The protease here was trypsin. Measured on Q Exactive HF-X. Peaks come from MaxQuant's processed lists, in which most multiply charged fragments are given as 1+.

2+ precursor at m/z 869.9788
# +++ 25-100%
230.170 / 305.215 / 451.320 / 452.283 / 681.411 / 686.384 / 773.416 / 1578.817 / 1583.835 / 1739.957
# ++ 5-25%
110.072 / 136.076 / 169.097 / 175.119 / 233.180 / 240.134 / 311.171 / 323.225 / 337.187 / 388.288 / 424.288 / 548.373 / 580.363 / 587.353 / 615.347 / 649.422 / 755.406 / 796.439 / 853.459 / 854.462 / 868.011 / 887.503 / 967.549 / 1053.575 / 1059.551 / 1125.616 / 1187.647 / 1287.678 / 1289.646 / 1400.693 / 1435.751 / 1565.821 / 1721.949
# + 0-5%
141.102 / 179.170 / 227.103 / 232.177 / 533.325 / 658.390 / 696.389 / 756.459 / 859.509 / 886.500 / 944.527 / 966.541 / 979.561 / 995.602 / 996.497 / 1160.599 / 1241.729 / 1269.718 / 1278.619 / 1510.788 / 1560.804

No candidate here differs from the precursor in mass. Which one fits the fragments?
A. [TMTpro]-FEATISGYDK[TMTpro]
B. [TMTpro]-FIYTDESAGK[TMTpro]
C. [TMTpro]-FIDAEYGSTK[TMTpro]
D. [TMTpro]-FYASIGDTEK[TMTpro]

D
Ion types: b and y; matched: 3 for A, 4 for B, 4 for C and 13 for D.

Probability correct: 0.99
Peak identities: imm(Y) at 136.076, tag ion at 305.215, a1 at 424.288, y1 at 451.320, b1 at 452.283, y2 at 580.363, a2 at 587.353, b2 at 615.347, a3 at 658.390, y3 at 681.411, b3 at 686.384, b4-H2O at 755.406, b4 at 773.416, y4 at 796.439, y5 at 853.459, b5 at 886.500, y6 at 966.541, y7 at 1053.575, y9 at 1287.678